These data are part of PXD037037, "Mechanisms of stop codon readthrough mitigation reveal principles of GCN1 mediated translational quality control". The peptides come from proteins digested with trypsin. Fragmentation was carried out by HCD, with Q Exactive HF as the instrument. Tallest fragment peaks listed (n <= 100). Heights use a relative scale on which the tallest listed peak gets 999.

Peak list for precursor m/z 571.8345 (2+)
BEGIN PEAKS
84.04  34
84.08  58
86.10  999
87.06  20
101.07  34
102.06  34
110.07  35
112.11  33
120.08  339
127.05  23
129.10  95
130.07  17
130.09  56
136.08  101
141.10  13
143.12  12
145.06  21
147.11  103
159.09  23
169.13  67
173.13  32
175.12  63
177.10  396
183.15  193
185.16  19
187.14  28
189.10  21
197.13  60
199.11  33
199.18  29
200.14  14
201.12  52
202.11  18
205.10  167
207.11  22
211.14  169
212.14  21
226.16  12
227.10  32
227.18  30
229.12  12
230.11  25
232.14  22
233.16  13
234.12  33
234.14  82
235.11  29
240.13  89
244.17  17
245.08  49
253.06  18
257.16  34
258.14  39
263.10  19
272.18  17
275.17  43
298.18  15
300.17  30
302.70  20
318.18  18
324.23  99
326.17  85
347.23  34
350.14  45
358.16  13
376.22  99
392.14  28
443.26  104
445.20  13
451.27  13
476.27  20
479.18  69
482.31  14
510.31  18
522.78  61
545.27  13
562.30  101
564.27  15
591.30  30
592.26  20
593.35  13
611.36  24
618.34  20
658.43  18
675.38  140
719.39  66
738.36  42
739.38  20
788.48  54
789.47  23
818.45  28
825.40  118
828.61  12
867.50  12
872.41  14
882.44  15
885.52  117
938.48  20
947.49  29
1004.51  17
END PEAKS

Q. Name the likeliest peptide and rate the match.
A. GSIPLLWTQK (prob. 0.99)

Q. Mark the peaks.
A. y1 = 147.11 | y2 = 275.17 | y3 = 376.22 | y4 = 562.30 | y5 = 675.38 | y7 = 885.52 | y7++ = 443.26 | b2 = 145.06 | b3 = 258.14 | y1-H2O = 129.10 | y1-NH3 = 130.09 | y2-H2O = 257.16 | y4-NH3 = 545.27 | y7-H2O = 867.50 | b2-H2O = 127.05 | b3-H2O = 240.13 | internal-SIP = 298.18 | internal-IPL = 324.23 | internal-PLLW = 510.31 | immonium Q-NH3 = 84.04 | immonium K-NH3 = 84.08 | immonium L/I = 86.10 | immonium Q = 101.07 | immonium W = 159.09

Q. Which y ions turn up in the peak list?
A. y1, y2, y3, y4, y5 and y7.